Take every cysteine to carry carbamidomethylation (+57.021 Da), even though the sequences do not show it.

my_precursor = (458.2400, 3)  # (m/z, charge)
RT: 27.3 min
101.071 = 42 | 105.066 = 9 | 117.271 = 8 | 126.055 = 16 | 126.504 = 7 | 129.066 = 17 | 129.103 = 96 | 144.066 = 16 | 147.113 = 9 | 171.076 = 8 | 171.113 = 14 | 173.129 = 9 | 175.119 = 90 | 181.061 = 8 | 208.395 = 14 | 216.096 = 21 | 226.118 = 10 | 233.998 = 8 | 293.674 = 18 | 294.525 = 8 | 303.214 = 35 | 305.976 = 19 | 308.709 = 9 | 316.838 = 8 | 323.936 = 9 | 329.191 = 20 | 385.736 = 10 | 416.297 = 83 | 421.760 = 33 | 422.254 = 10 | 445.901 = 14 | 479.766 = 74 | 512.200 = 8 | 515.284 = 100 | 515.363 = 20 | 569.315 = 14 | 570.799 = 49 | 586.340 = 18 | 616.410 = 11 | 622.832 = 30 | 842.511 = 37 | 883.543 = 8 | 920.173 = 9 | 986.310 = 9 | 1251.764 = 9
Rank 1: GASQAGMLAPGTRR
Assignment confidence: 99%
Chemical formula: C55H97N21O18S; Calculated mass: 1371.7041 Da; Mass error: -4.3 ppm; Bond coverage: 8 of 13; From protein: Calponin-3 (CNN3, Q15417); Protein positions: 213-226; Neutral mass: 1371.698 Da; Residues whose order the peaks leave open: G1-A2, G6-M7, P10-R13
Marked peaks: 101.071 = a2, 129.066 = b2, 175.119 = y1, 216.096 = b3, 226.118 = internal APG, 293.674 = y5++, 329.191 = y6++, 385.736 = y7++, 479.766 = y9++, 515.284 = y10++, 569.315 = y5-NH3, 570.799 = y11-NH3++, 586.340 = y5, 622.832 = y12++

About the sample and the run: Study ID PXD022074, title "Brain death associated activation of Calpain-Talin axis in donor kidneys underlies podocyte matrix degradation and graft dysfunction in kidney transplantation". The sample was taken from Homo sapiens. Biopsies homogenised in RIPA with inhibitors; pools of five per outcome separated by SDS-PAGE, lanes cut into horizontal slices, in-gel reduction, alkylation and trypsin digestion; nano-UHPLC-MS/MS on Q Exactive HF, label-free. Recorded for this sample: run type: fraction series; material: kidney cortex biopsy, pooled; fraction: gel slice 19. Protease: trypsin. Run on Q Exactive HF.